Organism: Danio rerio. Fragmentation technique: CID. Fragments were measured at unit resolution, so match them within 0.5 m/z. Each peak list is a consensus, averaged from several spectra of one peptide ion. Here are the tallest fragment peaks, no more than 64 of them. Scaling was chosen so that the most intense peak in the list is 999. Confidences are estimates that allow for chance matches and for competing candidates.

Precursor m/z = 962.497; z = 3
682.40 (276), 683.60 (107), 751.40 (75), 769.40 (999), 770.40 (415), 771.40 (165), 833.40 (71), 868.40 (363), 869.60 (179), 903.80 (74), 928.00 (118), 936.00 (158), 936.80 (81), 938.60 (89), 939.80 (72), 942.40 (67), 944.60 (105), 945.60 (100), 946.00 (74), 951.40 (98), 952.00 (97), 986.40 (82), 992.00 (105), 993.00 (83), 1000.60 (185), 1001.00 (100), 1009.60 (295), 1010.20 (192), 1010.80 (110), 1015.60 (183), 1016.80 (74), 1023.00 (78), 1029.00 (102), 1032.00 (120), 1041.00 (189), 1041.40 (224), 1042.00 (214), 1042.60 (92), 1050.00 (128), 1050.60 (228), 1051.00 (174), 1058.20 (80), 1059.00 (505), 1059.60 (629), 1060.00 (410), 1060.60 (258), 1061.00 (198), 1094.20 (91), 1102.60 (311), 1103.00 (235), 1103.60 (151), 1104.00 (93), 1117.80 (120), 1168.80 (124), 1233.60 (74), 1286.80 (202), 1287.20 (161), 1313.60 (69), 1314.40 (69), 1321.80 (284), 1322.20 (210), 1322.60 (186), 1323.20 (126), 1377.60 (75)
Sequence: EVPKPISTDDALESLSSTFVSPAQAAPK
Certainty: toss-up
Fragment assignments: y7 (682.40), y8 (769.40), y9 (868.40), y10 (1015.60), b18++ (936.00), b19++ (1009.60), b20++ (1059.00), b21++ (1102.60), b26++ (1321.80), b13-H2O (1377.60), y7 M+1 (683.60), y8 M+1 (770.40), y9 M+1 (869.60)